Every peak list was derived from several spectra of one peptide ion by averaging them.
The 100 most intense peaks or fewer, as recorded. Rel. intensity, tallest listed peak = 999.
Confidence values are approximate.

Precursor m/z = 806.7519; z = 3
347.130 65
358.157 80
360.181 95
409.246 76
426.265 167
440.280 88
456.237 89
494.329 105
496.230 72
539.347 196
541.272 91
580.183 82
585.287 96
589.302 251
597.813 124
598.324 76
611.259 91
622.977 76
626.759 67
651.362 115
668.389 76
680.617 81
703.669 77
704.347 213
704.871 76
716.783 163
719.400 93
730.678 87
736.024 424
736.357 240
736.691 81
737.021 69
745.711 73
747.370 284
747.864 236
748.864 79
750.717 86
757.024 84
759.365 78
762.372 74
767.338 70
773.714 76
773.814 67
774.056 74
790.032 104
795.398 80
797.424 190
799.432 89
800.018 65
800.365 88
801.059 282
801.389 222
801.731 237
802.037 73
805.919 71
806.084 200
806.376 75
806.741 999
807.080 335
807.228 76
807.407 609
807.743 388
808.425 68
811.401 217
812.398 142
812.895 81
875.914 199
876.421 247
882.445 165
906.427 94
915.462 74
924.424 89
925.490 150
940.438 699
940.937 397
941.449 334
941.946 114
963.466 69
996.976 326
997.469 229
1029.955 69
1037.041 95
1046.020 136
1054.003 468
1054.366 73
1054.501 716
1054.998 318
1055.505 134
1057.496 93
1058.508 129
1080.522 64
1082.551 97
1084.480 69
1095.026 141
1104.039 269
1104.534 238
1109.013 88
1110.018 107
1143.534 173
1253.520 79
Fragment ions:
y5 589.302
y8 +GVH 882.445
y10 2+ +AQ 541.272
y11 2+ +I 597.813
y14 2+ +SPD 747.370
y15 2+ +Q 811.401
y16 2+ +Q[Deamidated] 875.914
y17 2+ +E 940.438
y18 2+ +I 996.976
y19 2+ +N 1054.003
y20 3+ +V 736.024
y21 3+ +L 773.714
b4 426.265
b5 +I 539.347
b6 +E 668.389
b7 +Q[Deamidated] 797.424
b8 +Q 925.490
b17 2+ 915.462
y20-NH3 2+ 1095.026
b4-NH3 409.246
b6-NH3 651.362
p-NH3 3+ 801.059
p 3+ 806.741
LVNI internal 440.280
VNIE internal 456.237
y11 2+ iso1 598.324
y20 3+ iso1 736.357
y20 3+ iso2 736.691
y20 3+ iso3 737.021
y14 2+ iso1 747.864
y21 3+ iso1 774.056
p-NH3 3+ iso1 801.389
p-NH3 3+ iso2 801.731
p 3+ iso1 807.080
p 3+ iso2 807.407
p 3+ iso3 807.743
y16 2+ iso1 876.421
y17 2+ iso1 940.937
y17 2+ iso2 941.449
y17 2+ iso3 941.946
y18 2+ iso1 997.469
y19 2+ iso1 1054.501
y19 2+ iso2 1054.998
y19 2+ iso3 1055.505
Peptide call: VLVNIEQ[Deamidated]QSPDIAQGVHGHFTK
P(correct): 0.85
Competing matches: VLVNIEQQ[Deamidated]SPDIAQGVHGHFTK - 0.15
Modifications: deamidation on Q7 | Chemical formula: C107H168N30O34 | Calculated mass: 2417.2339 Da | Cleavages seen: 12 of 21 | Order not shown by the fragments: S9-D11, A13-Q14, G15-H17, G18-K22

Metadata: The material is from Zea mays. Peptide fragmentation: CID.